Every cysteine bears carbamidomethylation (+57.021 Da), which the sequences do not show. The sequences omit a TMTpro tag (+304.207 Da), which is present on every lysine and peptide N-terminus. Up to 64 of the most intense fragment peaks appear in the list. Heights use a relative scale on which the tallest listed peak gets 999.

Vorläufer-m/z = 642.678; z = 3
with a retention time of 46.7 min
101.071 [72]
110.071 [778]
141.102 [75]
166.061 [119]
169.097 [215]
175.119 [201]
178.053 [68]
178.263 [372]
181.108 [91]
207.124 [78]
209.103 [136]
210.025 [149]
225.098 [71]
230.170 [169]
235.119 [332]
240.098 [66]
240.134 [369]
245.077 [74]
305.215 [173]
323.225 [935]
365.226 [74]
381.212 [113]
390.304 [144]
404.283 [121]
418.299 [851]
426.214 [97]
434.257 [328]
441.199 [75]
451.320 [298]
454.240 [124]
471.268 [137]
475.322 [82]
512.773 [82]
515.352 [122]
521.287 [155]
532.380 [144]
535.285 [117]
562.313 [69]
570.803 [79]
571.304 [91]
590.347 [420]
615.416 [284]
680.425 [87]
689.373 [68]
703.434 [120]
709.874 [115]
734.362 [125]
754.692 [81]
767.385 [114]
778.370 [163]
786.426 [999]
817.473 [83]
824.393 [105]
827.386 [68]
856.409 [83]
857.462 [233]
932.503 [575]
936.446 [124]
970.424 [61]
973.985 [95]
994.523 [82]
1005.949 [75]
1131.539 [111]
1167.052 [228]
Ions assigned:
ion	m/z
y1	175.12
y4	471.27
y6	689.37
y7	786.43
y8	857.46
y9	994.52
b1	404.28
b2	475.32
b3	590.35
b4	703.43
b5	817.47
b6	932.50
b7(2+)	535.29
b8(2+)	570.80
y4-NH3	454.24
int APA	240.13
imm(Q)	101.07
imm(H)	110.07
intact tag	305.22
b8(2+) M+1	571.30
Proposed peptides:
1. VADINDHAPAFPQAR | 99%
Modifications: only the fixed ones
Elemental formula: C79[13C]7H133N23[15N]2O25
Calculated monoisotopic mass: 1925.0080 Da
Explained intensity: 40%
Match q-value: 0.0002
From protein: Protocadherin-16 (Dchs1, E9PVD3)
Organism: Mus musculus
Neutral mass: 1925.012 Da
Order not shown by the fragments: A10-F11, P12-A14

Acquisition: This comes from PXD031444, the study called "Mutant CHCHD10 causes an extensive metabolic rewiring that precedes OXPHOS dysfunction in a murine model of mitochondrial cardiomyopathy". Species of origin: Mus musculus. Experimental condition: material: heart. Digestion was done with trypsin. Mass spectrometer Orbitrap Fusion Lumos, fragmentation HCD.